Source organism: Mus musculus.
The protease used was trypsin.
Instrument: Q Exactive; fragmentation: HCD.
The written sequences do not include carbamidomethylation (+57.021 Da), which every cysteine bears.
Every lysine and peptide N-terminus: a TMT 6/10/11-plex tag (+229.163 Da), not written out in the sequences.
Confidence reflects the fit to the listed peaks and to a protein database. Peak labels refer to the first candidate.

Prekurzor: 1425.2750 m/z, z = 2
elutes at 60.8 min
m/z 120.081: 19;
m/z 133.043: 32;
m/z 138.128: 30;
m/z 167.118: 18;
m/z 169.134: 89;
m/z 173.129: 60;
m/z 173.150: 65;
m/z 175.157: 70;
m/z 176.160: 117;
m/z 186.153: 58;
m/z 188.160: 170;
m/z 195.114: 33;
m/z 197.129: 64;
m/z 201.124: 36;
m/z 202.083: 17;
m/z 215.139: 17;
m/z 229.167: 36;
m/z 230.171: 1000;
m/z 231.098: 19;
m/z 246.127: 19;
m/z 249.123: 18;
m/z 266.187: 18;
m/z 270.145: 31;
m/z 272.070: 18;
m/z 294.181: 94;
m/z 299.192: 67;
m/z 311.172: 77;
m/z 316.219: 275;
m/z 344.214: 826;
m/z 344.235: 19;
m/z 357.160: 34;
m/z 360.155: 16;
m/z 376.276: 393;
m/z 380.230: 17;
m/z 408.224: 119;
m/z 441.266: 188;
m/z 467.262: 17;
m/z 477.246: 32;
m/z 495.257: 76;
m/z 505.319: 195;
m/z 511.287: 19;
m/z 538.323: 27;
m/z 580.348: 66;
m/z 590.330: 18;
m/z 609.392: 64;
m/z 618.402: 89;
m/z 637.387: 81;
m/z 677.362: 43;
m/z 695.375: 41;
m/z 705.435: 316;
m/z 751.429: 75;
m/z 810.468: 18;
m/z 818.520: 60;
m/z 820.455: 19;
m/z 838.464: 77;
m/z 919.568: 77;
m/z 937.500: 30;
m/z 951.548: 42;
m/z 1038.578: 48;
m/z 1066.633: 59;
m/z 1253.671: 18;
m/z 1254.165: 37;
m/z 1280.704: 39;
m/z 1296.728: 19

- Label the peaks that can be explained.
  376.276 y1, 505.319 y2, 618.402 y3, 705.435 y4, 818.520 y5, 919.568 y6, 1066.633 y7, 1296.728 y9, 1253.671 y20^2, 344.214 b1, 441.266 b2, 538.323 b3, 637.387 b4, 751.429 b5, 838.464 b6, 951.548 b7, 1038.578 b8, 1280.704 b10, 820.455 b6-H2O, 316.219 a1, 609.392 a4, 810.468 a6, 167.118 int. PP-CO, 169.134 int. PV-CO, 173.129 int. SL-CO, 195.114 int. PP, 197.129 int. PV, 201.124 int. SL, 202.083 int. NS, 215.139 int. LT, 231.098 int. TE, 249.123 int. FT, 294.181 int. PPV, 311.172 int. PVN, 408.224 int. PPVN, 495.257 int. PPVNS, 511.287 int. PVNSL, 120.081 imm. F, 133.043 imm. C(cam), 230.171 cleaved tag, 1254.165 y20^2 M+1

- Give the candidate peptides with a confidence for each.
  NPPVNSLSLECLTEFTISLEK
Probability correct: 99%

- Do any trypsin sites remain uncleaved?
  No missed sites.

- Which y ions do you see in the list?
  y1, y2, y3, y4, y5, y6, y7, y9 and y20.